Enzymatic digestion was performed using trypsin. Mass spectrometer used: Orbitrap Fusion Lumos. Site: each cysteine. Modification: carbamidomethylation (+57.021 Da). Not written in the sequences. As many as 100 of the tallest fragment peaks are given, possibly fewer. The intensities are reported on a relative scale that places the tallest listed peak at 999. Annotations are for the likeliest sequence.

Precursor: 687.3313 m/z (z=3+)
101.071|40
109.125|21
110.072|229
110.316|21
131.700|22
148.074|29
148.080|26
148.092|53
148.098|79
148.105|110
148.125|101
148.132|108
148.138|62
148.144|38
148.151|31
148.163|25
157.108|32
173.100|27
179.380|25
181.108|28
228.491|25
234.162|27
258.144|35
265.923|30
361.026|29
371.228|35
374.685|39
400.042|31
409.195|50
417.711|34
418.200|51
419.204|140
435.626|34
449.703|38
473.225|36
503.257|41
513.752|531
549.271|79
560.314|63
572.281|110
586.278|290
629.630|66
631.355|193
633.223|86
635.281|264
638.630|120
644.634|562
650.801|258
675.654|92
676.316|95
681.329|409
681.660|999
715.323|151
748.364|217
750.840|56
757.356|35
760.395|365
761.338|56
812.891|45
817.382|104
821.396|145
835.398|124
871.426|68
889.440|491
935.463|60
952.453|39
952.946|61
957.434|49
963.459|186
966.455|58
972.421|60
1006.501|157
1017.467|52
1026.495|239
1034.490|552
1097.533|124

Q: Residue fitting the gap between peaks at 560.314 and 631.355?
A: Delta = 71.041; match: alanine (A) (residue mass 71.037).

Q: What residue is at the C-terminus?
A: K, lysine.

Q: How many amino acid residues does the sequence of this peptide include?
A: The peptide is 17 residues long.

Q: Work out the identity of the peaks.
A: y4 (560.314) | y5 (631.355) | y6 (760.395) | y7 (889.440) | y8 (1026.495) | y8++ (513.752) | y9 (1097.533) | y9++ (549.271) | y14++ (821.396) | b3 (419.204) | b5 (635.281) | b6 (748.364) | b6++ (374.685) | b7 (835.398) | b7++ (418.200) | b8 (963.459) | b9 (1034.490) | b10++ (586.278) | b11++ (650.801) | b12++ (715.323) | b13++ (750.840) | b16++ (957.434) | y2-H2O (258.144) | y7-H2O (871.426) | b7-H2O (817.382) | b7-H2O++ (409.195) | b8-H2O++ (473.225) | b9-NH3 (1017.467) | a8 (935.463) | a9 (1006.501) | prec-H2O+++ (681.329) | prec-NH3+++ (681.660) | Q immonium (101.071) | H immonium (110.072)

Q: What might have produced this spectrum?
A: RFDSELSQAHEEAQREK
Confidence: secure

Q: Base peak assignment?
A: The m/z 681.660 peak is prec-NH3+++, meaning the whole peptide after loss of ammonia.